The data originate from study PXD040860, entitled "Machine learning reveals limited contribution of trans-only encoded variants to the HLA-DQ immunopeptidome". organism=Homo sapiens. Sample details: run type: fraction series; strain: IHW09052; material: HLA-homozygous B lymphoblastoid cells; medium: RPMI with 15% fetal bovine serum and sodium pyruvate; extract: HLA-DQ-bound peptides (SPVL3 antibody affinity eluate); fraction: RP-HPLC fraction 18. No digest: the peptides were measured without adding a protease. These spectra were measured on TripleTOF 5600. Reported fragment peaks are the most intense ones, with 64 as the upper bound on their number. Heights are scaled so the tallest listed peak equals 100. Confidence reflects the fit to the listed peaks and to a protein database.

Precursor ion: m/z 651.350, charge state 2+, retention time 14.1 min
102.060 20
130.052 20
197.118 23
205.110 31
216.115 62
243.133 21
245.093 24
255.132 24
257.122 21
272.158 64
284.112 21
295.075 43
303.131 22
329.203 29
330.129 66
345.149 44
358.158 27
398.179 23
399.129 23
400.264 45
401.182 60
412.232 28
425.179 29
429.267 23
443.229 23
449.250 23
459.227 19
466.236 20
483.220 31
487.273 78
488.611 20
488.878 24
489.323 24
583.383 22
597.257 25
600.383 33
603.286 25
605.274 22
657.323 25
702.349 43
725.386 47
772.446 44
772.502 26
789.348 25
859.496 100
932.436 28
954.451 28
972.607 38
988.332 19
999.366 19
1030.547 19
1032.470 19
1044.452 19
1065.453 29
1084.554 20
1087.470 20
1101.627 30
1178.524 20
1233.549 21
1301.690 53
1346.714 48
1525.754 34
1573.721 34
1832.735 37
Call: AEEISTAISKPVG [0.99]
Calculated mass: 1300.6874 Da; Bond coverage: 8 of 12; Residues the ladder does not order: A1-E2, T6-A7, P11-G13
Ions assigned: 859.50 y9 | 487.27 y5 | 330.13 b3 | 272.16 y3 | 1301.69 p | 400.26 y4 | 772.45 y8 | 702.35 b7 | 972.61 y10 | 600.38 y6 | 1101.63 y11 | 443.23 b4 | 1084.55 y11-NH3 | 1030.55 b10